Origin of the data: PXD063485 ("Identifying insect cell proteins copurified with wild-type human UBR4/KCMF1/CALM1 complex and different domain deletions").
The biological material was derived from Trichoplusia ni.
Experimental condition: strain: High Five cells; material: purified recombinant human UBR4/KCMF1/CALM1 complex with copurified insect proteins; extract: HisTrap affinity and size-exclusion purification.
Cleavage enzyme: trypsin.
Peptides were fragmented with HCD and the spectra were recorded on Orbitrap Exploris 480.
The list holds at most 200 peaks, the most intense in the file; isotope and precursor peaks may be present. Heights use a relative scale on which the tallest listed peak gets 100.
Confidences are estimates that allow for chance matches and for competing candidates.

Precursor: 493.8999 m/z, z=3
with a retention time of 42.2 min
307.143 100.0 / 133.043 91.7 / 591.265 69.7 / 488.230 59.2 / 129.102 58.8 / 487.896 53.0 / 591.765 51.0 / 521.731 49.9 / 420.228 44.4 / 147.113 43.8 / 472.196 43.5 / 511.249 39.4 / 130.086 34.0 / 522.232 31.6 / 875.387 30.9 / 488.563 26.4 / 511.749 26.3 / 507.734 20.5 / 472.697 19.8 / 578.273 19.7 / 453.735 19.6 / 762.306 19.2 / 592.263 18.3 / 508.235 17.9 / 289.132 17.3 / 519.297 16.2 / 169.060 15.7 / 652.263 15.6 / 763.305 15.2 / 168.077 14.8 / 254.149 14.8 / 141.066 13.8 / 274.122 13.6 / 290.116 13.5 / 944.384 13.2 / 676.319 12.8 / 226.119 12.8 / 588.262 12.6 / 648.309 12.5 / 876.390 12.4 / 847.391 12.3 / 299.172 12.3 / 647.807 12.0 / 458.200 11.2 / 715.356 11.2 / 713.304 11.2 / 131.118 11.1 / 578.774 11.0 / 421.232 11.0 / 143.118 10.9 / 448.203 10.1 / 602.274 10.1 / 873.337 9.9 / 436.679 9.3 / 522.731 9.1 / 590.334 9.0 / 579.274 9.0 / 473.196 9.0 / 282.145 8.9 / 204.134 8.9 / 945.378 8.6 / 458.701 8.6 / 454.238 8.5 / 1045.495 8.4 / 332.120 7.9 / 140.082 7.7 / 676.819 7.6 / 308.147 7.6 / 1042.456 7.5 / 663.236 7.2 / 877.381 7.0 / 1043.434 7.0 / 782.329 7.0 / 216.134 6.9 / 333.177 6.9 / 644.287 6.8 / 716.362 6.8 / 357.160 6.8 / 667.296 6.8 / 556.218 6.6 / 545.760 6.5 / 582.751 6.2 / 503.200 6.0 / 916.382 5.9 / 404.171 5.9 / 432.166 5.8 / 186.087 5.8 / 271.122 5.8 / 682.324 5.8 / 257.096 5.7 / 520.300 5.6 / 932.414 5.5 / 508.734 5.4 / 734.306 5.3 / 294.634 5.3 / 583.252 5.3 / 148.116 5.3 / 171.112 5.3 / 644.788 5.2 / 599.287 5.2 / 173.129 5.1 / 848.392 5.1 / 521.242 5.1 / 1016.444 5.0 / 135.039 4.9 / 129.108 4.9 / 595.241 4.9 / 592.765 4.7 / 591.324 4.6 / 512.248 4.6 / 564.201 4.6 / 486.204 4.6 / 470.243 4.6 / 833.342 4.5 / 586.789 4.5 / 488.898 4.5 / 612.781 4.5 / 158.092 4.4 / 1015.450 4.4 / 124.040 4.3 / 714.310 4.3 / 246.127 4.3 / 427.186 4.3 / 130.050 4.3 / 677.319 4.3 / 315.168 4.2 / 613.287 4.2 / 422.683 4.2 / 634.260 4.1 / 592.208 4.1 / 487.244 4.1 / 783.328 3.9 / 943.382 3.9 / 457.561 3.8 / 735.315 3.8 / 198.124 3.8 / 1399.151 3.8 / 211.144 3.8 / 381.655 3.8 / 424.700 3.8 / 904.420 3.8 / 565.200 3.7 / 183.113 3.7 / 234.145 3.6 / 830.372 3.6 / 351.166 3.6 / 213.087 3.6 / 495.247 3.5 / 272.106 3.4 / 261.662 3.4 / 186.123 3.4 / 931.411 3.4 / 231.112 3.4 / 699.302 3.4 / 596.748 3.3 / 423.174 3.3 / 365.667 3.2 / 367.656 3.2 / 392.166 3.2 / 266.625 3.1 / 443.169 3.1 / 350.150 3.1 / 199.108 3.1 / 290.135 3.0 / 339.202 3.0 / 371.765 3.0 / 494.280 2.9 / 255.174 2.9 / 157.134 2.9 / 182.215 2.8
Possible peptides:
- QGLC[+57.0215]DRC[+57.0215]AVLC[+57.0215]K | secure
Modifications: carbamidomethylation on C4, carbamidomethylation on C7 and carbamidomethylation on C11
Elemental formula: C58H102N20O19S3
Calculated monoisotopic mass: 1478.6792 Da
Explained intensity: 66%
Bonds covered: 11 of 11
From protein: Tuberin (LOC113508080, A0A7E5X383)
Neutral mass: 1478.678 Da
Residues the ladder does not order: none
Peak identities:
129.10: y1-H2O
130.09: y1-NH3
133.04: imm(C(cam))
143.12: internal-GL-CO
147.11: y1
148.12: y1 M+1
158.09: a2
168.08: b2-H2O
169.06: b2-NH3
171.11: internal-GL
186.09: b2
246.13: internal-LC[+57.0215]-CO
274.12: internal-LC[+57.0215]
282.15: b3-NH3
289.13: y2-H2O
290.12: y2-NH3
290.14: y2-H2O M+1
299.17: b3
307.14: y2
308.15: y2 M+1
365.67: b6^2
420.23: y3
421.23: y3 M+1
432.17: internal-C[+57.0215]DR
436.68: b7-H2O^2
453.74: y7^2
454.24: y7^2 M+1
472.20: b8-H2O^2
472.70: b8-H2O^2 M+1
473.20: b8-H2O^2 M+2
487.24: internal-RC[+57.0215]AV
487.90: parent-H2O^3
488.23: parent-NH3^3
488.56: parent-NH3^3 M+1
488.90: parent-NH3^3 M+2
503.20: internal-DRC[+57.0215]A
511.25: y8^2
511.75: y8^2 M+1
512.25: y8^2 M+2
519.30: y4
520.30: y4 M+1
521.73: b9-H2O^2
522.23: b9-H2O^2 M+1
522.73: b9-H2O^2 M+2
556.22: b5-H2O
578.27: b10-H2O^2
578.77: b10-H2O^2 M+1
579.27: b10-H2O^2 M+2
582.75: y9-NH3^2
583.25: y9-NH3^2 M+1
590.33: y5
591.27: y9^2
591.77: y9^2 M+1
592.26: y9^2 M+2
592.77: y9^2 M+3
647.81: y10^2
648.31: y10^2 M+1
667.30: b11^2
676.32: y11^2
676.82: y11^2 M+1
677.32: y11^2 M+2
713.30: b6-NH3
714.31: b6-NH3 M+1
873.34: b7-NH3
943.38: b8-H2O
1042.46: b9-H2O
1043.43: b9-NH3